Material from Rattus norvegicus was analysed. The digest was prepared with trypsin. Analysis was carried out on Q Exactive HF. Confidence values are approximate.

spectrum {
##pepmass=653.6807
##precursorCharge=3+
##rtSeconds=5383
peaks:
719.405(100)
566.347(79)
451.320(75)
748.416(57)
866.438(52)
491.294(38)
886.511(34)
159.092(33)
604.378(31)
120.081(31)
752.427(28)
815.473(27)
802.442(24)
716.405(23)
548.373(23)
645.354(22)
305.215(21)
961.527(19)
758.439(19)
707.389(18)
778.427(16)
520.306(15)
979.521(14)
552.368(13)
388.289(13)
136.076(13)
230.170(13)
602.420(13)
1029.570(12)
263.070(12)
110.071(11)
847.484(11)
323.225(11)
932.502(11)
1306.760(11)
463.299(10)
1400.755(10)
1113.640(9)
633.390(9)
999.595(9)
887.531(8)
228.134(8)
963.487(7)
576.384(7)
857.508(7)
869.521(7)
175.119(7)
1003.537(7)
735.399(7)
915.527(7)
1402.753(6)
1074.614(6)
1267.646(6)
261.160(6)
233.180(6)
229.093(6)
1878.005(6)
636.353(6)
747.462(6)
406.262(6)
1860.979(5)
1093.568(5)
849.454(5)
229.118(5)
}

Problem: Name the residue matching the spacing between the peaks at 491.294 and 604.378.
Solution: The residue mass of leucine or isoleucine (L/I) is 113.084, which matches the gap of 113.084.

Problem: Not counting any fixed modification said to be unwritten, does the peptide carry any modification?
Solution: Yes, it has a TMTpro tag on the N-terminus, oxidation on M4 and a TMTpro tag on K10.

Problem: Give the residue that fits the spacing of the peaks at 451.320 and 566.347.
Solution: The gap equals 115.027 and corresponds to aspartate (D), which has a residue mass of 115.027.

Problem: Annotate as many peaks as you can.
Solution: 451.320 -> y1 +K[TMTpro]; 566.347 -> y2 +D; 752.427 -> y3 +W; 491.294 -> b1 +[TMTpro]-W; 604.378 -> b2 +L; 719.405 -> b3 +D; 866.438 -> b4 +M[Oxidation]; 979.521 -> b5 +L; 1093.568 -> b6 +N; 735.399 -> y3-NH3; 963.487 -> y5-NH3; 802.442 -> b4-CH4SO; 915.527 -> b5-CH4SO; 1029.570 -> b6-CH4SO; 463.299 -> a1; 576.384 -> a2; 228.134 -> internal-LN; 229.093 -> internal-NN; 229.118 -> internal-LD; 263.070 -> internal-DM[Oxidation]; 159.092 -> imm(W); 305.215 -> whole tag

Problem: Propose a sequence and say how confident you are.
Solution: {"[TMTpro]-WLDM[Oxidation]LNNWDK[TMTpro]": "99%"}

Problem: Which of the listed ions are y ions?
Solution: y1, y2 and y3.